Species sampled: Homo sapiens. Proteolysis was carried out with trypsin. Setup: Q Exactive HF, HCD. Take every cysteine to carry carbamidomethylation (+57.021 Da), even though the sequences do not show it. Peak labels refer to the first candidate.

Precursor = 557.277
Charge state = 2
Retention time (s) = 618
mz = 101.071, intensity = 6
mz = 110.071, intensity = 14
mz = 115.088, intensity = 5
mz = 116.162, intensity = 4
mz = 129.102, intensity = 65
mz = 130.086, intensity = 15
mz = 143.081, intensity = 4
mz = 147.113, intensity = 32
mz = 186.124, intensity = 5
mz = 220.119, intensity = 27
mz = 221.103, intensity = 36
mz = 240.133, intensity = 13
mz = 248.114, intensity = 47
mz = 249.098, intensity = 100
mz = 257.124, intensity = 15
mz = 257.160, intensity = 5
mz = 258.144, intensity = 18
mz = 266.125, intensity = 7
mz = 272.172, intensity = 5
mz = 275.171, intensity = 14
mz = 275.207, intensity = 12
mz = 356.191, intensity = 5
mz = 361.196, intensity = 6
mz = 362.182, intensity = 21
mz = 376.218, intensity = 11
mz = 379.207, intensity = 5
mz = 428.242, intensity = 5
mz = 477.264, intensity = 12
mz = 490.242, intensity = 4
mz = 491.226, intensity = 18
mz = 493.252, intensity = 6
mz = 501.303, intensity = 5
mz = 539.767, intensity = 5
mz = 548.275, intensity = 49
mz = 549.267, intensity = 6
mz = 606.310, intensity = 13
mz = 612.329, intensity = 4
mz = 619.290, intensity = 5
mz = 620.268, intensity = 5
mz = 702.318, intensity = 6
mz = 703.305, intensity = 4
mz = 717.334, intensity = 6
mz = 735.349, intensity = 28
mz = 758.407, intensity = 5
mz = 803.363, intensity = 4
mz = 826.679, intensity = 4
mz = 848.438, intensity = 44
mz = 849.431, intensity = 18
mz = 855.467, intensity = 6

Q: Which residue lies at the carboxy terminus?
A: Lysine, written K.

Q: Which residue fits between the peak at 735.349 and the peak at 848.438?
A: The spacing of 113.089 matches leucine or isoleucine (L/I), whose residue mass is 113.084.

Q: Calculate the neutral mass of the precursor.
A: It is 1112.539 Da, since (m/z − 1.00728) × 2 gives that value.

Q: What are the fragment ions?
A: 147.11 y1+, 275.17 y2+, 376.22 y3+, 477.26 y4+, 606.31 y5+, 735.35 y6+, 848.44 y7+, 493.25 y8++, 266.13 b2+, 379.21 b3+, 129.10 y1-H2O+, 130.09 y1-NH3+, 257.16 y2-H2O+, 258.14 y2-NH3+, 717.33 y6-H2O+, 248.11 b2-H2O+, 249.10 b2-NH3+, 361.20 b3-H2O+, 362.18 b3-NH3+, 490.24 b4-H2O+, 491.23 b4-NH3+, 619.29 b5-H2O+, 620.27 b5-NH3+, 101.07 a1+, 548.28 parent-H2O++, 110.07 H immonium

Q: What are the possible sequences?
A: QHLEETTQK
P(correct): 0.90
Other candidates: none

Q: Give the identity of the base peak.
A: The ion b2-NH3+ gives the peak at m/z 249.098; it corresponds to the first 2 residues (QH), charge 1+ after loss of ammonia.

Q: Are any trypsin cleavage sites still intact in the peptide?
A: Zero missed sites.